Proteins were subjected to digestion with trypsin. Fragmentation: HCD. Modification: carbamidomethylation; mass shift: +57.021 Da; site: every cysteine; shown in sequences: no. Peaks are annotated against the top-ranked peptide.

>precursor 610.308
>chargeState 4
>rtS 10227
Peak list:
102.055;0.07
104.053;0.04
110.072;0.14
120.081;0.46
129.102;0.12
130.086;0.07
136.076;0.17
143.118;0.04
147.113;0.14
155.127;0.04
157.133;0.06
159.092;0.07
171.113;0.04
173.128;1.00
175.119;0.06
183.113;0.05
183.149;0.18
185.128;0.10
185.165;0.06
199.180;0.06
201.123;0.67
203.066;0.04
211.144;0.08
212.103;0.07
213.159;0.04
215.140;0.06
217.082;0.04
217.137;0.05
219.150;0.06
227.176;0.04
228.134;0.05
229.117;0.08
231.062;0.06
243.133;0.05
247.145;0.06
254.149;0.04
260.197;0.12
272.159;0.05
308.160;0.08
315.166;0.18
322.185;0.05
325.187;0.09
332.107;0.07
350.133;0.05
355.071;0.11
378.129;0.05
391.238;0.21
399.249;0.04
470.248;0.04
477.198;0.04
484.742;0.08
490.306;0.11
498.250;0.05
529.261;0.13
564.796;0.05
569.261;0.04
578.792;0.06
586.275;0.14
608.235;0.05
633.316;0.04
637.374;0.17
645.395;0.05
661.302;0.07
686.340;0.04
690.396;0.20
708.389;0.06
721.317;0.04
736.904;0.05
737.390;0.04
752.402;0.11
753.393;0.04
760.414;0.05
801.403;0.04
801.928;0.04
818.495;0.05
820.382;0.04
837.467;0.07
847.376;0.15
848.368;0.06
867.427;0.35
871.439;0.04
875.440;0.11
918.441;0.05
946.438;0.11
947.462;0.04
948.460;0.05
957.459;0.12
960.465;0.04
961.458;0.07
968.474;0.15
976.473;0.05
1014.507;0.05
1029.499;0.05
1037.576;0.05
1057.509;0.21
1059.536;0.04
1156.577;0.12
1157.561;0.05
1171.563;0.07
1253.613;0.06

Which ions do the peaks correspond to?
147.113,y1 +K
260.197,y2 +L
391.238,y3 +M
490.306,y4 +V
637.374,y5 +F
752.402,y6 +D
867.427,y7 +N[+0.9840]
968.474,y8 +T
484.742,y8++
1253.613,y11 +GEV
957.459,y17++
201.123,b2 +SI
315.166,b3 +N
686.340,b13++
129.102,y1-H2O
130.086,y1-NH3
948.460,y17-H2O++
183.113,b2-H2O
173.128,a2
143.118,internal LG-CO
171.113,internal LG
183.149,internal PL-CO
203.066,internal N[+0.9840]D-CO
211.144,internal PL
212.103,internal NP
217.082,internal TN[+0.9840]
219.150,internal FV-CO
228.134,internal IN
229.117,internal EV
231.062,internal N[+0.9840]D
247.145,internal FV
325.187,internal INP
332.107,internal TN[+0.9840]D
350.133,internal YGE
378.129,internal N[+0.9840]DF
477.198,internal N[+0.9840]DFV
102.055,E immonium
104.053,M immonium
110.072,H immonium
120.081,F immonium
136.076,Y immonium

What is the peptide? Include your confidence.
SINPLGGFVHYGEVTN[+0.9840]DFVMLK [secure, 99%]

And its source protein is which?
Large ribosomal subunit protein uL3 (RPL3, P39023), residues 313 to 334.

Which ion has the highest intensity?
That's a2 at m/z 173.128, in other words the first 2 residues (SI), charge 1+, minus CO.

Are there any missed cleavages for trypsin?
No, none.